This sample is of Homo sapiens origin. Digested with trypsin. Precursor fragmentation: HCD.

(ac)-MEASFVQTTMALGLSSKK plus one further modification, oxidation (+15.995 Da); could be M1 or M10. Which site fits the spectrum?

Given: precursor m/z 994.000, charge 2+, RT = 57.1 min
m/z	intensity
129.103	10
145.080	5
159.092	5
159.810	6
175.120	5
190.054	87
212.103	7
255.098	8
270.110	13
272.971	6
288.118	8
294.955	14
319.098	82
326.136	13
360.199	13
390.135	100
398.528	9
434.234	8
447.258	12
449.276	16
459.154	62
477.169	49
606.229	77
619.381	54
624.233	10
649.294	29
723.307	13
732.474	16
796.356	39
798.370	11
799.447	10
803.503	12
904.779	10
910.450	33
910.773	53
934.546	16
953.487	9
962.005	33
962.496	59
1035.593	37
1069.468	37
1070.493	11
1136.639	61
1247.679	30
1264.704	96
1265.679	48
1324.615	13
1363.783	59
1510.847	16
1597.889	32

What is seen for b1 at 190.054, b3 at 390.135 and y12 at 1264.704 fits M1 and does not fit M10. With the modification at M1, the peptide reads (ac)-M(ox)EASFVQTTMALGLSSKK.

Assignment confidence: high, 99%
Matched peaks: 129.103 = y1-H2O | 190.054 = b1 | 255.098 = b2-CH4SO | 319.098 = b2 | 326.136 = b3-CH4SO | 390.135 = b3 | 449.276 = y4 | 459.154 = b4-H2O | 477.169 = b4 | 606.229 = b5-H2O | 619.381 = y6 | 624.233 = b5 | 723.307 = b6 | 732.474 = y7 | 799.447 = y15^2+ | 803.503 = y8 | 934.546 = y9 | 962.005 = prec-CH4SO^2+ | 1035.593 = y10 | 1136.639 = y11 | 1247.679 = y12-NH3 | 1264.704 = y12 | 1363.783 = y13 | 1510.847 = y14 | 1597.889 = y15